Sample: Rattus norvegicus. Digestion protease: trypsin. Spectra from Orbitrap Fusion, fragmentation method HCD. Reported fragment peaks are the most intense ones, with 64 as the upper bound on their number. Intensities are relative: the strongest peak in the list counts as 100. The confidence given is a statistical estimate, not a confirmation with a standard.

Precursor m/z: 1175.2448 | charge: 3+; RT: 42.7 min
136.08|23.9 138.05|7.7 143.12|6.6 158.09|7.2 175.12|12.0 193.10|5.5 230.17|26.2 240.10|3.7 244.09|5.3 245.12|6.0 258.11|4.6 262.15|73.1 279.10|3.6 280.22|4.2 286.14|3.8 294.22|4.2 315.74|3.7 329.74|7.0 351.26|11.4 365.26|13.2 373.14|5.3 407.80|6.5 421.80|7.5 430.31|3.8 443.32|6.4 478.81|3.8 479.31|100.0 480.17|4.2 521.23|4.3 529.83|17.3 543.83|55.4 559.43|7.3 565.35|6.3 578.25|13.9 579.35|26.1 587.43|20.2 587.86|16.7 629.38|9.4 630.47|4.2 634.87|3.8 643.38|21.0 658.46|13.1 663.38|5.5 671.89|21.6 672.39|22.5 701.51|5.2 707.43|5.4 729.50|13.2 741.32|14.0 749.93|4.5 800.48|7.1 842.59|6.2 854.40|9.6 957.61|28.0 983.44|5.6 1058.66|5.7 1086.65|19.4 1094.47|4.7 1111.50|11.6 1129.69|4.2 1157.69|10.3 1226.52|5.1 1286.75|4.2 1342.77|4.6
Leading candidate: (+229.16)-K(+229.16)AALDEAQGVGLDSTGYYDQEIYGGSDSR, 99%
Modifications: a TMT 6/10/11-plex tag on the N-terminus and a TMT 6/10/11-plex tag on K1 | Explained intensity: 84% | Cleavages seen: 19 of 28 | Stretches of unproven order: V10-G11, L12-Y18, G25-D27
Fragment assignments: 136.08 Y immonium; 158.09 y1-NH3; 175.12 y1; 230.17 tag ion; 240.10 int. QE-H2O; 244.09 int. DQ; 245.12 y2-NH3; 258.11 int. QE; 262.15 y2; 279.10 int. YD; 286.14 int. GLD; 294.22 b1^2; 329.74 b2^2; 365.26 b3^2; 373.14 int. DQE; 421.80 b4^2; 479.31 b5^2; 521.23 y5; 543.83 b6^2; 559.43 a1; 578.25 y6; 579.35 b7^2; 587.43 b1; 630.47 a2; 634.87 b8-NH3^2; 643.38 b8^2; 658.46 b2; 663.38 b9-NH3^2; 671.89 b9^2; 672.39 b9^2+i; 701.51 a3; 729.50 b3; 741.32 y7; 749.93 b11^2; 842.59 b4; 854.40 y8; 957.61 b5; 983.44 y9; 1058.66 a6; 1086.65 b6; 1094.47 y10-NH3; 1111.50 y10; 1129.69 a7; 1157.69 b7; 1226.52 y11; 1342.77 b9